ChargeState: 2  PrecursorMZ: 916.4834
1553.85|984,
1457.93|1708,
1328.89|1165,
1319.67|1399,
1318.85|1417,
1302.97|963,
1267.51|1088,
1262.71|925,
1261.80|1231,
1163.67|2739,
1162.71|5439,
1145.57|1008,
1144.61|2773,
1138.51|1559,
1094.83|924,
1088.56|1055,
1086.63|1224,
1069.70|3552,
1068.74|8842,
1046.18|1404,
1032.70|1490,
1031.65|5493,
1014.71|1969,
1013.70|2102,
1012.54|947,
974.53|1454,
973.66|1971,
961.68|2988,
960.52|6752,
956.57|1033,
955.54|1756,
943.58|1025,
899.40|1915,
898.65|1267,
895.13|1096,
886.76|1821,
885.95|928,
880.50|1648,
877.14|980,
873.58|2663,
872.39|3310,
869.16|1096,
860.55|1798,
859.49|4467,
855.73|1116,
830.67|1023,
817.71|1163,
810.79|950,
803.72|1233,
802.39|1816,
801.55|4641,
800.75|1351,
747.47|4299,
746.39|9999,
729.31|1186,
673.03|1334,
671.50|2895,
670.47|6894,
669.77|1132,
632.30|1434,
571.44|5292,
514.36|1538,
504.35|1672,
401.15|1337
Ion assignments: 746.39 = y6 | 1068.74 = b10-18 | 670.47 = b6 | 960.52 = y8 | 1031.65 = y9 | 1162.71 = y10 | 571.44 = b5 | 801.55 = b7 | 859.49 = y7 | 747.47 = y6 13C | 1069.70 = b10-18 13C | 961.68 = y8 13C | 671.50 = b6 13C | 1144.61 = y10-18 | 1163.67 = y10 13C | 973.66 = b9 | 802.39 = b7 13C | 860.55 = y7 13C | 955.54 = b9-18 | 1457.93 = b13 | 504.35 = y4 | 514.36 = b4 | 1032.70 = y9 13C | 974.53 = b9 13C | 632.30 = y5 | 1318.85 = y12 | 1319.67 = y12 13C | 1261.80 = y11 | 1086.63 = b10 | 1328.89 = b12 | 956.57 = b9-18 13C | 943.58 = y8-17 | 1145.57 = y10-18 13C | 1553.85 = b14-17 | 1262.71 = y11 13C
Rank 1: (carb)-LMLLGVMATINQELDK [0.90]
Modifications: carbamylation on the N-terminus
Chemical formula: C79H138N20O25S2
Theoretical neutral mass: 1830.9583 Da
Error: -3.3 ppm
Cleavages seen: 10 of 15
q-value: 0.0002
From protein: Translation initiation factor IF-2 (infB, P17889)
Species: Bacillus subtilis
Neutral mass: 1830.952 Da
Stretches of unproven order: L1-L4, L14-K16

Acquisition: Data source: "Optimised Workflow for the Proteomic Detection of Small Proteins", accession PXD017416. Organism(s): Bacillus subtilis subsp. subtilis str. 168. Cells sonicated; optional small-protein enrichment on 8.5 nm pore styrene-divinylbenzene resin; TCEP/iodoacetamide; digestion with trypsin, Lys-C or Arg-C (RapiGest in main experiment); C18 tips; nanoLC C18 20 cm; top20 CID on Orbitrap Elite or top10 HCD on Q Exactive. The sample: strain: 168 trp+; material: cells; extract: Lys-C digest; method: LTQ Orbitrap Elite, CID. Proteins were cut into peptides with trypsin. The data were collected using CID fragmentation. Low-resolution MS/MS; allow 0.5 m/z on fragment masses.